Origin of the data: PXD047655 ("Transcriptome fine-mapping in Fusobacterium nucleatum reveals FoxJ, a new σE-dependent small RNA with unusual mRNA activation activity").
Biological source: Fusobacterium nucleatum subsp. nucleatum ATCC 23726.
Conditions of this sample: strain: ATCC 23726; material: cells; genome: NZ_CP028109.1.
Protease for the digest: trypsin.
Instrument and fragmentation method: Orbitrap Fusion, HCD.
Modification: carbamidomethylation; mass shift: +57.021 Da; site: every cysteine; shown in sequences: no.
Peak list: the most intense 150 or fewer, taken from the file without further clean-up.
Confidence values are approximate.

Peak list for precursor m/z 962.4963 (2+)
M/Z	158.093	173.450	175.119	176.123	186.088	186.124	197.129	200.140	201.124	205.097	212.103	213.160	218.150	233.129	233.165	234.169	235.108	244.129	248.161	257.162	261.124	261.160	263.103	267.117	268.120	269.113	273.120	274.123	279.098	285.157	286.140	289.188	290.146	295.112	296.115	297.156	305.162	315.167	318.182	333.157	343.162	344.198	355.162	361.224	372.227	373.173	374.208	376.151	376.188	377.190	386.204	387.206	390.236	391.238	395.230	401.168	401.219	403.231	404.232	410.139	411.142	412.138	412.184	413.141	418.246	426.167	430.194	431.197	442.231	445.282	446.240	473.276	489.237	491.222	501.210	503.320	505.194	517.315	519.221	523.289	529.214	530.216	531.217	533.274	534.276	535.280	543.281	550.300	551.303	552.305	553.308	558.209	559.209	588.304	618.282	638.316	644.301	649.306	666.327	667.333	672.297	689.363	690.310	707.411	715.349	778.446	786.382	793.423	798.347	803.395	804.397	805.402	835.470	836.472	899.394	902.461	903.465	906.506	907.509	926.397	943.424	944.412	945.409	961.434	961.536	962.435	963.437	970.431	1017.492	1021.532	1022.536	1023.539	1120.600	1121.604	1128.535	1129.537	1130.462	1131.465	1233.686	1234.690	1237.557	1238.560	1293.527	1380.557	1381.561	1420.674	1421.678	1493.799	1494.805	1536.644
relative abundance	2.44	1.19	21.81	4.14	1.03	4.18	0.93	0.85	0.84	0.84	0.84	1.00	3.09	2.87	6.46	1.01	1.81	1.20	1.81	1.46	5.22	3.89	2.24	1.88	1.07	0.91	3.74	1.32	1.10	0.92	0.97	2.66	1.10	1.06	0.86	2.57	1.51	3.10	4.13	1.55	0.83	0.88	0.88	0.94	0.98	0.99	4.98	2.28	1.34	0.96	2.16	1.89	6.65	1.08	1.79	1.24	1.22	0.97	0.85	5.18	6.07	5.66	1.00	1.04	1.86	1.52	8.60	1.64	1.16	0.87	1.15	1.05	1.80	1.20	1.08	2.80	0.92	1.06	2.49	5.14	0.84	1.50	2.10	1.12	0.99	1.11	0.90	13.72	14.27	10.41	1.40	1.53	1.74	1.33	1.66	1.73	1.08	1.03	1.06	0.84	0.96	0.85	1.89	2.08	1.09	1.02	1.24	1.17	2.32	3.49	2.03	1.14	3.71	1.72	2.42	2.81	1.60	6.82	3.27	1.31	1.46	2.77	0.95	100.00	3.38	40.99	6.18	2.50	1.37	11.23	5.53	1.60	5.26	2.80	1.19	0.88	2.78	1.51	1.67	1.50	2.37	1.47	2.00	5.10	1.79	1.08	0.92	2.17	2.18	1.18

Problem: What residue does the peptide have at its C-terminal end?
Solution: Lysine, symbol K.

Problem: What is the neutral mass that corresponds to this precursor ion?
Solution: Computed: 1922.978 Da. Method: (m/z − 1.00728) × 2.

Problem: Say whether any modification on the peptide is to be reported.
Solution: Nope.

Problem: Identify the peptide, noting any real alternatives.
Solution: GKEDPYLVNAGGGYITAAK
Assignment confidence: very strong

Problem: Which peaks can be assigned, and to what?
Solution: 186.124: b2, 200.140: y2-H2O, 201.124: y2-NH3, 218.150: y2, 289.188: y3, 297.156: b3-H2O, 315.167: b3, 372.227: y4-H2O, 390.236: y4, 391.238: y4 13C, 412.184: b4-H2O, 430.194: b4, 431.197: b4 13C, 503.320: y5, 672.297: b6-H2O, 690.310: b6, 803.395: b7, 804.397: b7 13C, 805.402: b7 13C2, 902.461: b8, 903.465: b8 13C, 1494.805: y15
Likely also present: FLGAGVSYCATCDGAFTK (2+), giving 248.161: y2, 261.160: b2, 318.182: b3, 395.230: y3, 446.240: b5, 523.289: y5, 638.316: y6, 798.347: y7, 899.394: y8, 970.431: y9, 1130.462: y10, 1293.527: y11, 1380.557: y12, 1536.644: y14